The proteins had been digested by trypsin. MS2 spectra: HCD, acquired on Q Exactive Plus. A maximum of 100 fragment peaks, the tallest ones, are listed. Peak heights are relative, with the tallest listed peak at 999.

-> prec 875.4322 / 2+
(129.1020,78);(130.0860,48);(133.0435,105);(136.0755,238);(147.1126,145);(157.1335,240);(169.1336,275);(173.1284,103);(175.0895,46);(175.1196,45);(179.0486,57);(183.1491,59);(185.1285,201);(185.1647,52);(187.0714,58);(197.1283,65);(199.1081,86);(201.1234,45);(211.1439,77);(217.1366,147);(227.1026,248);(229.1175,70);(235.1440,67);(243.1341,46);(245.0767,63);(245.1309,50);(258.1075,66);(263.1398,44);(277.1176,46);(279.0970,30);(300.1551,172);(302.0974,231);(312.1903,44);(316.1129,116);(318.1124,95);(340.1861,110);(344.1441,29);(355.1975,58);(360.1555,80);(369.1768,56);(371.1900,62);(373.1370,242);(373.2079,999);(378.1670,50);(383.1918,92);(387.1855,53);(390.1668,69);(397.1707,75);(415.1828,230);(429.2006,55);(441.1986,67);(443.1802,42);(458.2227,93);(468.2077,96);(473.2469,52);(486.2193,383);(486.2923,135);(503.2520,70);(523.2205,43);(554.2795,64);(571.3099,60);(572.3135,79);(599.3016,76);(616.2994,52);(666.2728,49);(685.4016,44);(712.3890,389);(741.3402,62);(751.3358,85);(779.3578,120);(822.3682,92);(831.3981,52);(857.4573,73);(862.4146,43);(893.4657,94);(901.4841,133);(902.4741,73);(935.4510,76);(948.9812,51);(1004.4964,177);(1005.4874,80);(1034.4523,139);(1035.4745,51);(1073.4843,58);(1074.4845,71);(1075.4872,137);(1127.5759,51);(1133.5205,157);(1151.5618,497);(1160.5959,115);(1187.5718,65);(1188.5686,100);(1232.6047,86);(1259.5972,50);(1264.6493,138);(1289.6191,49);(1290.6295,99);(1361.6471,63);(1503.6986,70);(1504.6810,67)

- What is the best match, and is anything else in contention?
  {"ALDDAIFEYPEIPEK": 0.99}

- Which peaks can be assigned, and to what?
  m/z 147.1126: y1
m/z 373.2079: y3
m/z 486.2923: y4
m/z 712.3890: y6
m/z 1004.4964: y8
m/z 1151.5618: y9
m/z 1264.6493: y10
m/z 185.1285: b2
m/z 300.1551: b3
m/z 415.1828: b4
m/z 486.2193: b5
m/z 599.3016: b6
m/z 129.1020: y1-H2O
m/z 130.0860: y1-NH3
m/z 355.1975: y3-H2O
m/z 831.3981: y14-NH3++
m/z 397.1707: b4-H2O
m/z 468.2077: b5-H2O
m/z 157.1335: a2
m/z 387.1855: a4
m/z 458.2227: a5
m/z 571.3099: a6
m/z 183.1491: internal IP-CO
m/z 187.0714: internal DA
m/z 199.1081: internal PE-CO
m/z 201.1234: internal LD-CO
m/z 211.1439: internal IP
m/z 227.1026: internal PE
m/z 229.1175: internal LD
m/z 243.1341: internal EI
m/z 277.1176: internal FE
m/z 302.0974: internal DDA
m/z 340.1861: internal PEI
m/z 344.1441: internal LDD
m/z 390.1668: internal EYP
m/z 503.2520: internal YPEI
m/z 136.0755: imm(Y)

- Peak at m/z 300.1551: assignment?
  Peak m/z 300.1551 -> b3: the first 3 residues (ALD), charge 1+.

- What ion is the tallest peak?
  At m/z 373.2079 the ion is y3, which denotes the last 3 residues (PEK), charge 1+.

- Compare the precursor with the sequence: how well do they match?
  theoretical_mz=875.4327; error=-0.6 ppm.